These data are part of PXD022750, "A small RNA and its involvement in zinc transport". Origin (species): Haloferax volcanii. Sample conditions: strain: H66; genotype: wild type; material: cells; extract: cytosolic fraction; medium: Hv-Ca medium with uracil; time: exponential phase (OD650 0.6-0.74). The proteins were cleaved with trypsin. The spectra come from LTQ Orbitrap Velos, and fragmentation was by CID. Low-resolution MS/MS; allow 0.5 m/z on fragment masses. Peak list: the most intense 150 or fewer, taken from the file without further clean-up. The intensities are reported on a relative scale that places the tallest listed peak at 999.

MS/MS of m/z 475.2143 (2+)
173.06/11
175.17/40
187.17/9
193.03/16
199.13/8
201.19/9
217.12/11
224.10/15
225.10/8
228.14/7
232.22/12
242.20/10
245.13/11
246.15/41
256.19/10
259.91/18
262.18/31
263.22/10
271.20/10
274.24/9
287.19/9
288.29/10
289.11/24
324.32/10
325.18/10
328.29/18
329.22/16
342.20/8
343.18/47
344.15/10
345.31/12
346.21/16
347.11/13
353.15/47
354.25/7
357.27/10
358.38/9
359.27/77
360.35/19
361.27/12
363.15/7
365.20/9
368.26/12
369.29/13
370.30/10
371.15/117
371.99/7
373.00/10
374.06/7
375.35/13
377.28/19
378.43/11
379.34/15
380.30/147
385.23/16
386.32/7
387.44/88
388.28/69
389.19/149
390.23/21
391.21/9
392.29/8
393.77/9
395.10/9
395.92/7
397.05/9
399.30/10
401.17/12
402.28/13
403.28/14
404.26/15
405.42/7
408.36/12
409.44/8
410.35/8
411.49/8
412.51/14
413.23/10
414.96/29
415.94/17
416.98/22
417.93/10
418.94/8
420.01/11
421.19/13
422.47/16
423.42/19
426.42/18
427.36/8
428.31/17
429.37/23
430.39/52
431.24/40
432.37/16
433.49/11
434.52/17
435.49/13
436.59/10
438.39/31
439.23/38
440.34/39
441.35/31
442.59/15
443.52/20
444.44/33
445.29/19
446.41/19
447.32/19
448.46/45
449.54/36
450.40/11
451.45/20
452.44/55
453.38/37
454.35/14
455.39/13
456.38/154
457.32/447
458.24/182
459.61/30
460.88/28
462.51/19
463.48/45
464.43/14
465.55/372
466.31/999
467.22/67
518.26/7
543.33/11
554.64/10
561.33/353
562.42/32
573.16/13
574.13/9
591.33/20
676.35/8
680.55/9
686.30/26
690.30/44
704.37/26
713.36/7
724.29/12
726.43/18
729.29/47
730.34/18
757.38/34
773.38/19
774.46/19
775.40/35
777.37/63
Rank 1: GDSESDLAR
ID confidence: 99%
Modified residues: none
Elemental formula: C36H60N12O18
Matched intensity: 42%
Bond coverage: 6 of 8
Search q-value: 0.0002
Neutral mass: 948.414 Da
Residues the ladder does not order: G1-D2, S5-D6
Annotation: 175.17 y1, 246.15 y2, 359.27 y3, 561.33 y5, 690.30 y6, 777.37 y7, 389.19 b4, 704.37 b7, 775.40 b8, 456.38 y4-H2O, 380.30 y7-H2O 2+, 371.15 b4-H2O, 686.30 b7-H2O, 757.38 b8-H2O, 466.31 prec-H2O 2+, 360.35 y3 isotope, 371.99 b4-H2O isotope, 390.23 b4 isotope, 562.42 y5 isotope